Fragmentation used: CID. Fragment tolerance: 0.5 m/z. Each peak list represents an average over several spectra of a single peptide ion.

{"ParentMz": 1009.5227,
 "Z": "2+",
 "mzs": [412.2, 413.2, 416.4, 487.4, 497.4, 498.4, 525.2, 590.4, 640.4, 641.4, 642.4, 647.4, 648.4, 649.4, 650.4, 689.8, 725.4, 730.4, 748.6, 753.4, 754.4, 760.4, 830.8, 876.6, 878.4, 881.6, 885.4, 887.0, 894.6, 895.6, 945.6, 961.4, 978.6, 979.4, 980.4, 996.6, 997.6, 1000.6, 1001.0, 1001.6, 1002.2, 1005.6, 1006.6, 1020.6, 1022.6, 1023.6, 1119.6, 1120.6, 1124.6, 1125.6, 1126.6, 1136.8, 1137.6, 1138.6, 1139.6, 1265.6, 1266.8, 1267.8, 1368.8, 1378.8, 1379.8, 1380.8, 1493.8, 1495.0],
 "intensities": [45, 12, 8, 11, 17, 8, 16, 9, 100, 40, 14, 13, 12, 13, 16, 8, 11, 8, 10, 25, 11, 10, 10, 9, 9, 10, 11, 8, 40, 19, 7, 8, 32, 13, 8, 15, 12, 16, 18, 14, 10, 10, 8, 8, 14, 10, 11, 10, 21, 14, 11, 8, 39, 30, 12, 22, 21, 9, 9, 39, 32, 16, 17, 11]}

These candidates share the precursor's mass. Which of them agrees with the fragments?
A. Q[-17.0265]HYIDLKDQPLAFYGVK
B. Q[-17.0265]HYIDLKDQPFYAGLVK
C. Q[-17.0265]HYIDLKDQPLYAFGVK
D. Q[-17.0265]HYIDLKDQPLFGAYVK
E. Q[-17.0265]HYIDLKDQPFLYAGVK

Option: B; peptide: Q[-17.0265]HYIDLKDQPFYAGLVK.

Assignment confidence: 0.99
Fragment ions: 412.2: b_3, 413.2: b_3 13C, 416.4: y_4, 487.4: y_5, 525.2: b_4, 640.4: b_5, 641.4: b_5 13C, 650.4: y_6, 689.8: y_12(2+), 725.4: a_6, 753.4: b_6, 754.4: b_6 13C, 881.6: b_7, 887.0: b_15(2+), 894.6: y_8, 895.6: y_8 13C, 996.6: b_8, 1000.6: parent-H2O(2+), 1005.6: y_9-NH3, 1006.6: y_9-NH3 13C, 1022.6: y_9, 1023.6: y_9 13C, 1119.6: y_10-H2O, 1124.6: b_9, 1125.6: b_9 13C, 1137.6: y_10, 1138.6: y_10 13C, 1265.6: y_11, 1368.8: b_11, 1378.8: y_12, 1379.8: y_12 13C, 1493.8: y_13, 1495.0: y_13 13C